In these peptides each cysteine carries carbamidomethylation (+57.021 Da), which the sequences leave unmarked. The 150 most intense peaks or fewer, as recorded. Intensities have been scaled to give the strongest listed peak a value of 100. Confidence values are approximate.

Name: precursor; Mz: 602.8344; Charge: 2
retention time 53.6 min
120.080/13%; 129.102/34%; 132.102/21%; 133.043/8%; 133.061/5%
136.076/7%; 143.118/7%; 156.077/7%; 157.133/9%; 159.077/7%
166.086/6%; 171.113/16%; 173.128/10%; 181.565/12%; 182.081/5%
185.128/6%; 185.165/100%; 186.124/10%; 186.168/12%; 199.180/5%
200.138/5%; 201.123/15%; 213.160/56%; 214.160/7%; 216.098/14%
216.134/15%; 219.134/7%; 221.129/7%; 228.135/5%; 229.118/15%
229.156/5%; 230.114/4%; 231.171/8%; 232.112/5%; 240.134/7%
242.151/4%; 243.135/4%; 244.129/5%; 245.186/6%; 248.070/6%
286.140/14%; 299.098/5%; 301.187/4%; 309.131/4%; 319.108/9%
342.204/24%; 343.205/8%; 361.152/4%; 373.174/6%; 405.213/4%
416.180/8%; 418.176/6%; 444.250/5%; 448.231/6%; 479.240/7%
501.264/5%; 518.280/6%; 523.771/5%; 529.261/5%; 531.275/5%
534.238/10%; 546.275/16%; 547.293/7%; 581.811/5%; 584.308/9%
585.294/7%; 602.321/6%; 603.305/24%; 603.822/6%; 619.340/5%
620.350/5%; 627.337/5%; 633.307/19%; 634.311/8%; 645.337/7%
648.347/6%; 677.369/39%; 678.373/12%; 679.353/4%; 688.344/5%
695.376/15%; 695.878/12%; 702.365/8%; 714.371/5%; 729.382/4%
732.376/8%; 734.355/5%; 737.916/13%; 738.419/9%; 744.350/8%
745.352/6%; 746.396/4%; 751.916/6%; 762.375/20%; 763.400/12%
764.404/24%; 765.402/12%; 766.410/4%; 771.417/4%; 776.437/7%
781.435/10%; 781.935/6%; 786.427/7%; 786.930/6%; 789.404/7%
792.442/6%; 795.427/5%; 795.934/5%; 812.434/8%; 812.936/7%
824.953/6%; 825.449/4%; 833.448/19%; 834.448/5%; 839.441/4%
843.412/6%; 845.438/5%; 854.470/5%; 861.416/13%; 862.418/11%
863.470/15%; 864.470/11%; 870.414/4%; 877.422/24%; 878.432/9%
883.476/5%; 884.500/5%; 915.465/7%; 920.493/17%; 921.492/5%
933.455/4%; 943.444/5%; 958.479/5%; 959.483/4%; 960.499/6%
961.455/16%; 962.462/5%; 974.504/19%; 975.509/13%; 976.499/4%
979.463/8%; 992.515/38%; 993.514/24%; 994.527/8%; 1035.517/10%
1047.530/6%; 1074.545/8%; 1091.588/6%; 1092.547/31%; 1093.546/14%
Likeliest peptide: IVEVSKSACVL
Match probability: 0.99
Modifications: only the fixed ones | Elemental formula: C52H93N13O17S | Calculated monoisotopic mass: 1203.6533 Da | Share of listed intensity explained: 32% | Bond coverage: 7 of 10 | Protein: Disco-interacting protein 2 homolog A (DIP2A, Q14689) | Observed mass: 1203.654 Da | Peptide ends: one end was not made by the enzyme | Stretches of unproven order: K6-C9
Identified fragments: y1 at 132.102 | y2 at 231.171 | y6 at 677.369 | y7 at 764.404 | y8 at 863.470 | y9 at 992.515 | y10 at 1091.588 | b2 at 213.160 | b3 at 342.204 | b9 at 974.504 | y7-H2O at 746.396 | y10-NH3 at 1074.545 | b9-NH3++ at 479.240 | a2 at 185.165 | int. SAC at 319.108 | int. SACV at 418.176 | int. EVSK at 444.250 | immonium C(cam) at 133.043 | a2 13C at 186.168 | b3 13C at 343.205 | y6 13C at 678.373 | y7 13C at 765.402 | y7 13C2 at 766.410 | y8 13C at 864.470 | b9 13C at 975.509 | y9 13C at 993.514

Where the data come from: Organism: Homo sapiens. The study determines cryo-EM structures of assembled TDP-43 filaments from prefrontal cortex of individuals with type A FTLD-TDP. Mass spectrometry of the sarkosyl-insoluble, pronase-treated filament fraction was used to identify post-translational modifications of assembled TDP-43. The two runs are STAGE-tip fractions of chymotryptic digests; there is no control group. Sarkosyl-insoluble, pronase-treated TDP-43 filaments dissolved in HFIP, reduced, alkylated, chymotrypsin-digested, STAGE-tip fractionated; nanoLC C18 (HSS T3) on Orbitrap Eclipse, DDA HCD MS2. Peptides were generated by digestion with chymotrypsin. The fragmentation method was HCD, and the measurements were made on Orbitrap Eclipse.